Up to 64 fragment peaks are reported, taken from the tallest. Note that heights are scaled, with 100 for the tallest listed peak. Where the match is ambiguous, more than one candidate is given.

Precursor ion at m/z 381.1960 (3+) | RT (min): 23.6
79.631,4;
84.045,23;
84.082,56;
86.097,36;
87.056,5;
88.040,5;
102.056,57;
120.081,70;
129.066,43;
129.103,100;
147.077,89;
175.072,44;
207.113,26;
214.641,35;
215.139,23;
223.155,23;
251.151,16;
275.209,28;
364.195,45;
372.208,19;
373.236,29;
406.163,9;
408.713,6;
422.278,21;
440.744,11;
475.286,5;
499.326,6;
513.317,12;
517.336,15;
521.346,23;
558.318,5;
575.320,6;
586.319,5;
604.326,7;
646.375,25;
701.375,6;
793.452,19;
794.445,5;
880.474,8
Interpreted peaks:
m/z 84.045: E-H2O immonium
m/z 84.082: K-NH3 immonium
m/z 86.097: L/I immonium
m/z 102.056: E immonium
m/z 120.081: F immonium
m/z 129.103: y1-H2O
m/z 147.077: a2
m/z 175.072: b2
m/z 275.209: y2
m/z 406.163: internal FEE
m/z 440.744: y7^2
m/z 499.326: y4-H2O
m/z 517.336: y4
m/z 646.375: y5
m/z 793.452: y6
m/z 880.474: y7
Candidates, best first:
  SSSSFEEIKK (0.99)
PTMs: none | Explained intensity: 61% | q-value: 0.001 | From protein: 3-methyl-2-oxobutanoate dehydrogenase (2-methylpropanoyl-transferring) (PF3D7_0504600, Q8I0X1) | Position in protein: 51-60 | Neutral mass: 1140.566 Da | Peptide ends: one end was not made by the enzyme

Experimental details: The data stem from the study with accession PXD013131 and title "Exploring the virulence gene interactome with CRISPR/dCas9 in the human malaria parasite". The specimen is from Plasmodium falciparum 3D7. Experimental condition: strain: 3D7. Proteins were proteolysed with trypsin. Peptides were fragmented with HCD and the spectra were recorded on Q Exactive HF-X.